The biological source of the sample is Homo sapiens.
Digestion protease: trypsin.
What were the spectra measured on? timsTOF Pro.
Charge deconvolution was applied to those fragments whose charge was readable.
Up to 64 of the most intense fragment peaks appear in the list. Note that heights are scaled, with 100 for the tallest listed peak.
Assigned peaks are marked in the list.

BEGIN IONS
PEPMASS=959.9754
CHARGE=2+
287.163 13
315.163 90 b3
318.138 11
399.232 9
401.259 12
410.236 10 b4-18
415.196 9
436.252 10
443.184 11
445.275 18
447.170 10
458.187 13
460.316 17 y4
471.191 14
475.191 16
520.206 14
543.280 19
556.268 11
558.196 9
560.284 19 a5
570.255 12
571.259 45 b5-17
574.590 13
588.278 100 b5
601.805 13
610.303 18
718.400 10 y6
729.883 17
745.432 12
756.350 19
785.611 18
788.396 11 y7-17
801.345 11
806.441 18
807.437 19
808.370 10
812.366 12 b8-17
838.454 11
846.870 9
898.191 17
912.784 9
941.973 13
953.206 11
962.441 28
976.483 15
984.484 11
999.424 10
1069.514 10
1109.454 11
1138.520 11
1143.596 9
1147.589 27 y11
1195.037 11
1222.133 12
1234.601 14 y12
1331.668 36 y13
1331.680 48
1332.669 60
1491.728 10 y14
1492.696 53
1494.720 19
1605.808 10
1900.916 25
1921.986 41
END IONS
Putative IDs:
1) NSLLC[Carbamidomethyl]PSGGEVSEELSLK (90%)
Modified residues: carbamidomethylation on C5
Molecular formula: C80H135N21O31S
Bonds covered: 7 of 17
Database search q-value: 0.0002
Protein match: Alpha-2-macroglobulin (A2M, P01023)
Position in protein: 917-934
Protein's organism: Homo sapiens
Measured neutral mass: 1917.936 Da
Order not shown by the fragments: N1-L3, G8-S12, L15-K18